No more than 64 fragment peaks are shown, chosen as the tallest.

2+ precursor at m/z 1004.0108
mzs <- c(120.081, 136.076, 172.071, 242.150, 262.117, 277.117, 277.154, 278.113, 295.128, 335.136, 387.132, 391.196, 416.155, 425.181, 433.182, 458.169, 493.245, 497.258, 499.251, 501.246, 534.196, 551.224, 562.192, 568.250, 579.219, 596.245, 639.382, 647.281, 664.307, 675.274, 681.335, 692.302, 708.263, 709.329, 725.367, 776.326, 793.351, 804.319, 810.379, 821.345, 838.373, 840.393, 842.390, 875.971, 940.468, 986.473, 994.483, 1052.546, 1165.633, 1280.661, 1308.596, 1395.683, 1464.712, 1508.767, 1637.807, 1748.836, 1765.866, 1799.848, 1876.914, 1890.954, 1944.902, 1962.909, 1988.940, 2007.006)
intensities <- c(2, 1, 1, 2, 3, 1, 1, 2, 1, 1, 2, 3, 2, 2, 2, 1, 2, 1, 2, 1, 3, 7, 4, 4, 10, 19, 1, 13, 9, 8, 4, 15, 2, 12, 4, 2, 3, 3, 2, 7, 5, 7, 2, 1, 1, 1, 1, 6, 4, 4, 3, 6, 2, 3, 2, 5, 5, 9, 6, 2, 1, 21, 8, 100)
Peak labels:
497.258 y3+ +H[Carbamidomethyl]QR
725.367 y5+ +LD
840.393 y6+ +D
1052.546 y8+ +LV
1165.633 y9+ +L
1280.661 y10+ +D
1395.683 y11+ +D
1508.767 y12+ +L
1637.807 y13+ +E
1765.866 y14+ +Q
242.150 b2+ +LQ
499.251 b4+ +QE
842.390 b7+ +LDD
1748.836 y14-NH3+
1876.914 y15-NH3+
2007.006 p+
Likeliest peptide: LQQELDDLLVDLDH[Carbamidomethyl]QR (0.70)
Observed mass: 2006.007 Da

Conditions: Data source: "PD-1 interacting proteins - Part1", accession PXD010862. The sample under study is from Mus musculus. Recorded for this sample: material: CD4+ effector T cells; extract: Strep-Tactin affinity purification of PD-1 complexes. Protease for the digest: trypsin. For these measurements the instrument was Orbitrap Fusion Lumos. Fragment peaks have been charge-reduced to 1+ wherever their charge could be determined.